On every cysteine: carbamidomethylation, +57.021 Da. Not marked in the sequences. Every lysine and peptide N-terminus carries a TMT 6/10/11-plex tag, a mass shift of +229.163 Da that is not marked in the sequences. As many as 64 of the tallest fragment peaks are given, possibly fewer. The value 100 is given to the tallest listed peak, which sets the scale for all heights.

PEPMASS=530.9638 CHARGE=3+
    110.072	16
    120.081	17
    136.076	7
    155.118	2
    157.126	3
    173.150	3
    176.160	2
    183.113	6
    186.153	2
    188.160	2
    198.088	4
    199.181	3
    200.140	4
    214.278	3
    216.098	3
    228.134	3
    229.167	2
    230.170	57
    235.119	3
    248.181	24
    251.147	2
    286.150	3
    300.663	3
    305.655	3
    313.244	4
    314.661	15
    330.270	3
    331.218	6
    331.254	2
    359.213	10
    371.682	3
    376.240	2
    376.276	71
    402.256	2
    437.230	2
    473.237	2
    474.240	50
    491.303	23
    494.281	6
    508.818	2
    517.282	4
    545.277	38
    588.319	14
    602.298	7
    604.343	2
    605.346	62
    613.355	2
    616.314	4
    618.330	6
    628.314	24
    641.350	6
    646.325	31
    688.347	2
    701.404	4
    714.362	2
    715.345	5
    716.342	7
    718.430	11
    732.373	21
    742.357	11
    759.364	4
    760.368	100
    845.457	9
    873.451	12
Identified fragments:
198.088  int. TN-H2O
200.140  int. NL-CO
216.098  int. TN
228.134  int. NL
230.170  tag ion
331.218  a1
359.213  b1
376.276  y1
474.240  b2
491.303  y2
517.282  a3
545.277  b3
588.319  y3-NH3
605.346  y3
618.330  a4
628.314  b4-H2O
646.325  b4
701.404  y4-NH3
718.430  y4
732.373  a5
742.357  b5-H2O
760.368  b5
845.457  a6
873.451  b6
Top hit: EDATNLLNDK - almost certain, 99%
Elemental formula: C62[13C]8H117N15[15N]2O24
Precursor mass error: +1.8 ppm
Matched intensity: 75%
Cleavages seen: 9 of 9
From protein: Endoplasmin, putative (PF3D7_1222300, Q8I0V4)
Position in protein: 249-258

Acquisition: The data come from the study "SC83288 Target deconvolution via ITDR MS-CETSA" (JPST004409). Sample species: Plasmodium falciparum. Conditions of this sample: run type: fraction series; material: live cells; treatment: SC83288 dose series and vehicle (DMSO); thermal challenge temperature: 37 °C; TMT channels: 10-point SC83288 concentration range and DMSO; fraction: 8. The peptides come from proteins digested with trypsin. Tandem mass spectra were obtained on Q Exactive by means of HCD fragmentation.